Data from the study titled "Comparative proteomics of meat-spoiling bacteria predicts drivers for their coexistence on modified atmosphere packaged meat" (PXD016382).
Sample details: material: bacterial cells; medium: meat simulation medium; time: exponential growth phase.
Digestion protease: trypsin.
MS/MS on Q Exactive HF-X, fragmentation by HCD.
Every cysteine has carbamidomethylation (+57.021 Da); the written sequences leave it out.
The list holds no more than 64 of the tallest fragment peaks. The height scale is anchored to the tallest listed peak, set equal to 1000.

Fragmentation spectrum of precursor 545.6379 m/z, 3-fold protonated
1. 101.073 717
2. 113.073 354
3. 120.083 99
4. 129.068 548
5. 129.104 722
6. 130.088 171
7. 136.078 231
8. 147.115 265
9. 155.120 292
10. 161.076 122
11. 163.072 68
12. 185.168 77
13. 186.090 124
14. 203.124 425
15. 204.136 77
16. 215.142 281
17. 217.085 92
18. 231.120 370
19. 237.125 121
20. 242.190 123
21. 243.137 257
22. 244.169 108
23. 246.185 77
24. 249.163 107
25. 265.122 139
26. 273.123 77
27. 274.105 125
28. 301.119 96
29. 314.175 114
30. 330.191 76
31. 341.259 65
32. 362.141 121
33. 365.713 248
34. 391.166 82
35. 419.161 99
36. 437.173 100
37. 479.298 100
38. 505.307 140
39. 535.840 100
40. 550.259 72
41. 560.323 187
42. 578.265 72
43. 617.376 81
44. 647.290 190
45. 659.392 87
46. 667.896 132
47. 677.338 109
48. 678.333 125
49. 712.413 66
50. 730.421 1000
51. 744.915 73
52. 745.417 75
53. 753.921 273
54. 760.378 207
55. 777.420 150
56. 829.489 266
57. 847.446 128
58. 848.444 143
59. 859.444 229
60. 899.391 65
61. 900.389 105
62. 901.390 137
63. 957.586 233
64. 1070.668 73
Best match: GAGDTYIKVPQGTTVK
Probability correct: 99%
Lower-ranked matches: n/a
Matched intensity: 56%
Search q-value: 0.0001
Organism: Carnobacterium divergens
Observed mass: 1633.892 Da
Stretches of unproven order: G1-A2, P10-Q11, G12-T14
Annotation: 147.115 = y1 +K; 246.185 = y2 +V; 505.307 = y5 +GTT; 730.421 = y7 +PQ; 365.713 = y7(2+); 829.489 = y8 +V; 957.586 = y9 +K; 479.298 = y9(2+); 1070.668 = y10 +I; 535.840 = y10(2+); 617.376 = y11(2+) +Y; 667.896 = y12(2+) +T; 753.921 = y14(2+) +GD; 129.068 = b2 +GA; 186.090 = b3 +G; 301.119 = b4 +D; 129.104 = y1-H2O; 130.088 = y1-NH3; 712.413 = y7-H2O; 744.915 = y14-H2O(2+); 101.073 = a2; 273.123 = a4; 217.085 = DT internal; 237.125 = TY-CO internal; 242.190 = IK internal; 265.122 = TY internal; 274.105 = GDT internal; 341.259 = IKV internal; 437.173 = GDTY internal; 136.078 = Imm-Y; 745.417 = y14-H2O(2+) M+1